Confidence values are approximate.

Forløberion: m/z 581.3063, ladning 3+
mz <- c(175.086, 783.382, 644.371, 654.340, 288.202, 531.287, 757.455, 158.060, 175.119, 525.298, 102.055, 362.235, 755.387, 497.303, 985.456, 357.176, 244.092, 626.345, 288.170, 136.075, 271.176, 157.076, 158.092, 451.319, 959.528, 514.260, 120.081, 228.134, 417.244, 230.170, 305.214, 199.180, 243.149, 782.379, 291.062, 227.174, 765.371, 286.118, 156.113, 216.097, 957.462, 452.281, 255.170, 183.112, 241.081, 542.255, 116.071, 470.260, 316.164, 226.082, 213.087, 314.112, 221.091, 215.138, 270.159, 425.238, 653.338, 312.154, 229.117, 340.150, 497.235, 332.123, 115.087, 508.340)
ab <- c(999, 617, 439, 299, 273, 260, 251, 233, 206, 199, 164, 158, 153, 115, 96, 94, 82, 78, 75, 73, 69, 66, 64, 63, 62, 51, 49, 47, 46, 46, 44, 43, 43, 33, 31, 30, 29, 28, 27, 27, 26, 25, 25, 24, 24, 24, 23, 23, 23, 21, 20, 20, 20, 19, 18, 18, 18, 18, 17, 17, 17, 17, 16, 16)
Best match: (+304.21)-GYEEW(+15.99)LLNEIR
Match probability: 90%
Mass error: -2.1 ppm
Bonds covered: 10 of 10
Measured neutral mass: 1740.897 Da
Stretches of unproven order: none
Peaks accounted for:
102.055  imm(E)
136.075  imm(Y)
158.092  y1-NH3
175.119  y1
199.180  int. LL-CO
216.097  int. NE-CO
226.082  int. NE-H2O
227.174  int. LL
228.134  int. LN
244.092  int. NE
271.176  y2-NH3
288.170  int. W(+15.99)L-CO
288.202  y2
305.214  intact tag
314.112  int. EW(+15.99)-H2O
316.164  int. W(+15.99)L
332.123  int. EW(+15.99)
357.176  int. LNE
362.235  b1
417.244  y3
470.260  int. LLNE
497.303  a2
514.260  y4-NH3
525.298  b2
531.287  y4
626.345  a3
644.371  y5
654.340  b3
755.387  a4
757.455  y6
765.371  b4-H2O
783.382  b4
957.462  a5
959.528  y7
985.456  b5

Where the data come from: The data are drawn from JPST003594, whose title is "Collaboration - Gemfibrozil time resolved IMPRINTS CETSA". The sample was prepared from Homo sapiens. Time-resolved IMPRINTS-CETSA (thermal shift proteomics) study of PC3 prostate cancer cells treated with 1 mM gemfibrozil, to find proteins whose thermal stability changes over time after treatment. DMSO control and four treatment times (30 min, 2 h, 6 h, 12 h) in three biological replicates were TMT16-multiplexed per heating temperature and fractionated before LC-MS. Sample details: strain: PC3; fraction: 8. Protein digestion was performed with trypsin. Measured on Q Exactive (HCD).